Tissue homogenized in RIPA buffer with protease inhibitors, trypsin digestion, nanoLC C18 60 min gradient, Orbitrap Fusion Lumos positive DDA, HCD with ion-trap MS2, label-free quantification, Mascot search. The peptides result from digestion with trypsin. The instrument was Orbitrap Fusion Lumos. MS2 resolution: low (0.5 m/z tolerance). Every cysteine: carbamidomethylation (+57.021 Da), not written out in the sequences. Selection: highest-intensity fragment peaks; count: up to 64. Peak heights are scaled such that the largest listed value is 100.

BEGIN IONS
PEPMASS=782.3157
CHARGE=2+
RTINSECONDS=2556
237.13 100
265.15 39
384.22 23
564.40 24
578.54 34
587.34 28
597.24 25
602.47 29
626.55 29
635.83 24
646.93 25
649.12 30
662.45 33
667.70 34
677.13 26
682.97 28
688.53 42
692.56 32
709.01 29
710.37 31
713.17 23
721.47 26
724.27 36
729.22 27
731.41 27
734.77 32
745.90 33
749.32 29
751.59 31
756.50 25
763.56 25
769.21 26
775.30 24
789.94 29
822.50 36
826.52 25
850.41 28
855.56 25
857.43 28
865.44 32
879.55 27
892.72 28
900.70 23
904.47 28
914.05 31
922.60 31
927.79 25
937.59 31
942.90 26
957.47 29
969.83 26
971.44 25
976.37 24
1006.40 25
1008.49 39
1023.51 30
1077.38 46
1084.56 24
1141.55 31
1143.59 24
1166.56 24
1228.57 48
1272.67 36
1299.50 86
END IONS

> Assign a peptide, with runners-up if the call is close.
#1 TYASGYAHYEESAD	99%

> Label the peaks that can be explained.
237.13 → a2
265.15 → b2
713.17 → y6
850.41 → y7
1084.56 → y9
1141.55 → y10
1143.59 → b10
1228.57 → y11
1272.67 → b11
1299.50 → y12

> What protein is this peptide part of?
Zinc finger protein 330 (ZNF330, A0A6J0SUM8), residues 309 to 322.